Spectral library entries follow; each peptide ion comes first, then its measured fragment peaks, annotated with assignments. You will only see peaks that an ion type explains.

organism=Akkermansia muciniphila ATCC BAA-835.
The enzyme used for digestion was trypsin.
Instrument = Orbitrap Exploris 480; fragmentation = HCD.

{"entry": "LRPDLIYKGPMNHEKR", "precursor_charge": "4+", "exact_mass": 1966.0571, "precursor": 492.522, "mzs": [110.0712, 127.0866, 136.0755, 155.0808, 175.1188, 253.1653, 270.1922, 285.1620, 292.1651, 298.1808, 303.2138, 366.1944, 420.5493, 432.2564, 447.7157, 456.2291, 475.7362, 476.2267, 482.2720, 484.7401, 488.2661, 488.5157, 495.9343, 528.8146, 540.2761, 548.7873, 569.3149, 595.3558, 621.8025, 630.3189, 680.4492, 683.3591, 686.8655, 699.8807, 700.3763, 708.4397, 814.3989, 843.5112, 871.5042, 911.4539, 951.4407, 968.4728], "intensities": [32, 5, 51, 5, 18, 9, 6, 10, 12, 4, 25, 7, 9, 18, 6, 23, 5, 22, 57, 96, 20, 29, 5, 8, 14, 54, 13, 100, 10, 49, 8, 13, 4, 5, 7, 54, 7, 10, 26, 7, 6, 27], "ann": ["imm. H", "b(2)-NH3++", "imm. Y", "int(GP)", "y(1)", "b(2)-NH3", "b(2)", "y(4)++", "int(YK)", "b(5)++", "y(2)", "y(9)+++", "y(10)+++", "y(3)", "y(7)-NH3++", "y(7)++", "y(8)-H2O++", "y(8)-NH3++", "b(4)", "y(8)++", "p-NH3++++", "p-NH3++++ isotope", "y(12)+++", "b(9)++", "y(9)-NH3++", "y(9)++", "y(4)", "b(5)", "y(10)-NH3++", "y(10)++", "a(6)", "y(5)", "y(11)++", "b(12)++", "b(12)++ isotope", "b(6)", "y(6)", "a(7)", "b(7)", "y(7)", "y(8)-NH3", "y(8)"]}
ID confidence: 99%